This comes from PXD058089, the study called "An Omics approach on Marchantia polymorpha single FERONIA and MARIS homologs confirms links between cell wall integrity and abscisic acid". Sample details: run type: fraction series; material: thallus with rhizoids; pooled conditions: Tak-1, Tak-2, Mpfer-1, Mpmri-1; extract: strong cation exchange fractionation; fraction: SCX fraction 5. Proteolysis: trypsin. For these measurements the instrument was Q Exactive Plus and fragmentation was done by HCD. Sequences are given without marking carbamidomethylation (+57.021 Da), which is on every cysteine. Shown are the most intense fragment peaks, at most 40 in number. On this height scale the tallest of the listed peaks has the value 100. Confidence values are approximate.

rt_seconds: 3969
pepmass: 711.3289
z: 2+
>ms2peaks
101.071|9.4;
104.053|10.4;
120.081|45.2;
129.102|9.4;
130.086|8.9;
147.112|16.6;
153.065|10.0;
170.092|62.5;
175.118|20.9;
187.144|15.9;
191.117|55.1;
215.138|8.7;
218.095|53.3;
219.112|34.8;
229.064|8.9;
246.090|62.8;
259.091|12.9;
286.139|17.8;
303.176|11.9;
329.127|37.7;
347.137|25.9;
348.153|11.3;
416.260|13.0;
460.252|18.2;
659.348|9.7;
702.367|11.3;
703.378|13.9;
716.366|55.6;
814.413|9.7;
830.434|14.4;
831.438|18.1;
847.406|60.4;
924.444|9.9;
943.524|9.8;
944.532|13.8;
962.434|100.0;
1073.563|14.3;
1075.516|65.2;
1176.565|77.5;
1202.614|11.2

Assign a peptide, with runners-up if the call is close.
#1 NMTLDMGNEIQR 99%

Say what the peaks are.
175.118 is y(1), 303.176 is y(2), 416.260 is y(3), 659.348 is y(5), 716.366 is y(6), 847.406 is y(7), 962.434 is y(8), 1075.516 is y(9), 1176.565 is y(10), 246.090 is b(2), 347.137 is b(3), 229.064 is b(2)-NH3, 329.127 is b(3)-H2O, 218.095 is a(2), 187.144 is int(TL-CO), 215.138 is int(TL), 101.071 is immonium Q, 104.053 is immonium M
Likely co-fragmented peptide: AFEELQEINAQK [z=2] - 147.112 is y(1), 219.112 is b(2), 348.153 is b(3), 460.252 is y(4), 830.434 is y(7), 943.524 is y(8)